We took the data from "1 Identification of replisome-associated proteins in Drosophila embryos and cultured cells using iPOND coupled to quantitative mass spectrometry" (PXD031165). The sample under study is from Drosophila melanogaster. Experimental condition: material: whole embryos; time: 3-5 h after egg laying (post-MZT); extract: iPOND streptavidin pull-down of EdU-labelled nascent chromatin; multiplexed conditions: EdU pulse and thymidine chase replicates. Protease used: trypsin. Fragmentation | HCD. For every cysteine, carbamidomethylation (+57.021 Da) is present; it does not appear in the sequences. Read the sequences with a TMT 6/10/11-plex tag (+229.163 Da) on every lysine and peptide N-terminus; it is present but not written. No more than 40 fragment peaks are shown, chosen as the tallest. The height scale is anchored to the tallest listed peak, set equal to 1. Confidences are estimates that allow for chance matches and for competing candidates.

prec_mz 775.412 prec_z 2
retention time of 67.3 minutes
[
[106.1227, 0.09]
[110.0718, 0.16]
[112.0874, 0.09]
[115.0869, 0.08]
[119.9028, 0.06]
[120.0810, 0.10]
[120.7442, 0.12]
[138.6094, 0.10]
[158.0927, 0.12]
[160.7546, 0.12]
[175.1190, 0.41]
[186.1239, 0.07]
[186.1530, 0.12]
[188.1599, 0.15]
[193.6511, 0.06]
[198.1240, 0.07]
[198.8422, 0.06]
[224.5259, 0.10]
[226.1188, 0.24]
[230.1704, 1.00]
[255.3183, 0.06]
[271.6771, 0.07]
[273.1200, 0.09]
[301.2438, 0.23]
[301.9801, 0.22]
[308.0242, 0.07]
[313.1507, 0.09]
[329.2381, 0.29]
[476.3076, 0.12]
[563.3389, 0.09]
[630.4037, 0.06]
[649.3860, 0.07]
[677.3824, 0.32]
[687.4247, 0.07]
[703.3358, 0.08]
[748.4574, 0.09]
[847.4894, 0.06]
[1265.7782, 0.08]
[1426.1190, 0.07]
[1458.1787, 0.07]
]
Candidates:
1. VFSNVAPQSTDR | 0.99
Chemical formula: C64[13C]4H109N18[15N]O22
Intensity explained: 56%
Bonds covered: 6 of 11
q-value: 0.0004
Measured neutral mass: 1548.809 Da
Residues the ladder does not order: V5-A6, P7-D11
Fragment annotation:
  112.0874 immonium R-NH3
  120.0810 immonium F
  158.0927 y1-NH3
  175.1190 y1
  230.1704 whole tag
  273.1200 y2-NH3
  301.2438 a1
  313.1507 int(PQS)
  329.2381 b1
  476.3076 b2
  563.3389 b3
  649.3860 a4
  677.3824 b4
  703.3358 y6
  847.4894 b6